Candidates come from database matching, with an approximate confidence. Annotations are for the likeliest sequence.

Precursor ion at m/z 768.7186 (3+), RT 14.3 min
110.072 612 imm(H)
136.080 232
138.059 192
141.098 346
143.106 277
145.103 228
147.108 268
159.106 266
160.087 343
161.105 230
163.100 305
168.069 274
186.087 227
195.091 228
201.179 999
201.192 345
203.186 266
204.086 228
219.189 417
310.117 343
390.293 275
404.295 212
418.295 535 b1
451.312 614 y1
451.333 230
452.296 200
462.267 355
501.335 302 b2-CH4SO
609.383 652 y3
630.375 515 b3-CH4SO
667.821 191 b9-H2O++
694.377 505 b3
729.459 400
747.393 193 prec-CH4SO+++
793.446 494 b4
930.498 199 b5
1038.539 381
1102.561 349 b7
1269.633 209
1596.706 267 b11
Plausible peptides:
#1 (itraq8)-LM(ox)EVHGDYSEDVGTK(itraq8), probability 0.99
Molecular formula: C85[13C]14H158N24[15N]2O34S; Explained intensity: 40%; Backbone bonds with an ion: 8 of 14; Source protein: Small ribosomal subunit protein eS1 (Ahy_A05g024953, A0A444Z7M9); Measured neutral mass: 2303.134 Da; Order taken from the database: M2-E3, G6-D7, Y8-D11, G13-T14

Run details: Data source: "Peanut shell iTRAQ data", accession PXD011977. The origin of the sample is Arachis hypogaea. Sample details: run type: fraction series; material: shell; extract: high-pH reversed-phase peptide fraction; itraq channels: mixed treatment conditions. Enzyme: trypsin. Spectra were acquired on TripleTOF 5600.